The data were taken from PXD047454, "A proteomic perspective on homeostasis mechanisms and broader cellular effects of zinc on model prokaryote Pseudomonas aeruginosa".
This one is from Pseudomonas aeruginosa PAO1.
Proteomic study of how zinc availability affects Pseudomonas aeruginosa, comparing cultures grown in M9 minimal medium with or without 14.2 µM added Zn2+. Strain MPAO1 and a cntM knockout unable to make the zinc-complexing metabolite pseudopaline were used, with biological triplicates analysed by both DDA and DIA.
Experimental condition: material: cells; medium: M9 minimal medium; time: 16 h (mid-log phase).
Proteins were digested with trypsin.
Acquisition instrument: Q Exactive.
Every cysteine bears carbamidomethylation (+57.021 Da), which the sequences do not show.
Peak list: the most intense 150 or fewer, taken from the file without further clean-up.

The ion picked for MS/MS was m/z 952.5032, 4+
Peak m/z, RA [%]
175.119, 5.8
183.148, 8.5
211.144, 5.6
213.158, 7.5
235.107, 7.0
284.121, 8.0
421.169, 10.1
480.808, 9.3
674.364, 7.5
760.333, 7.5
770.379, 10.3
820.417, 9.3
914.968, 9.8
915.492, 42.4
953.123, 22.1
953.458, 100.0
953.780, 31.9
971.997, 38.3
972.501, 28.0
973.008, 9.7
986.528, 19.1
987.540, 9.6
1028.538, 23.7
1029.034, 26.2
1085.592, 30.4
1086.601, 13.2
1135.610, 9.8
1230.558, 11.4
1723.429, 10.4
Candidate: FSADPADPSDKVPLVVLINGGSASAAEIVAGALQDQKR
Estimated confidence: 90%
Next best: none
PTMs: none
Chemical formula: C166H272N46O56
Monoisotopic mass: 3805.9850 Da
Mass error: -0.4 ppm
Explained intensity: 61%
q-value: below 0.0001
Protein match: Probable carboxyl-terminal protease (PA5134, Q9HU50)
Position in protein: 279-316
Organism: Pseudomonas aeruginosa
Neutral mass: 3805.984 Da
Residues the ladder does not order: F1-S2, A3-D4, P5-V12, P13-V15, V16-L17, G20-I28, G31-L33, Q34-K37
Peaks accounted for: 915.492 = y8 | 971.997 = y20++ | 1085.592 = y10 | 972.501 = y20++ M+1 | 1029.034 = y21++ M+1 | 1028.538 = y21++ | 986.528 = y9 | 1086.601 = y10 M+1 | 1230.558 = b12 | 770.379 = b15++ | 421.169 = b4 | 914.968 = y19++ | 973.008 = y20++ M+2 | 183.148 = int PL-CO | 284.121 = int ADP | 674.364 = y5 | 213.158 = int LV | 235.107 = b2 | 175.119 = y1 | 211.144 = int PL